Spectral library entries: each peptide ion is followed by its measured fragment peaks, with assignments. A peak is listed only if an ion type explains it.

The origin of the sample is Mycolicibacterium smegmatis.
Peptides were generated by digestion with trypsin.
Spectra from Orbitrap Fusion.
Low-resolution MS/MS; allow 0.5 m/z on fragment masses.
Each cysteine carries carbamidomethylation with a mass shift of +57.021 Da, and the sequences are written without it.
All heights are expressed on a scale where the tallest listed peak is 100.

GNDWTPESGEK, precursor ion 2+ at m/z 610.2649
129.1 : 7 = y1-H2O | 130.1 : 26 = y1-NH3 | 155.1 : 12 = b2-NH3 | 159.0 : 31 = immonium W | 172.1 : 13 = b2 | 287.1 : 23 = b3 | 333.1 : 8 = y3 | 420.2 : 27 = y4 | 531.4 : 8 = y5-H2O | 549.4 : 9 = y5
628.2 : 8 = y6-H2O | 646.3 : 100 = y6 | 647.3 : 17 = y6 13C | 729.3 : 9 = y7-H2O | 747.4 : 46 = y7 | 748.4 : 9 = y7 13C | 933.5 : 8 = y8 | 1048.4 : 7 = y9
Estimated confidence: 0.99

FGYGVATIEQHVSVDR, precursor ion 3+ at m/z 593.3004
136.0 : 100 = immonium Y | 157.1 : 15 = y1-H2O | 175.1 : 44 = y1 | 187.1 : 11 = b2-H2O | 205.1 : 17 = b2 | 356.9 : 13 = y6^2 | 476.2 : 55 = y4 | 575.3 : 24 = y5 | 618.9 : 14 = y11-H2O^2 | 712.3 : 23 = y6
840.4 : 19 = y7 | 969.5 : 25 = y8 | 970.5 : 12 = y8 13C | 1082.6 : 13 = y9
Estimated confidence: 0.99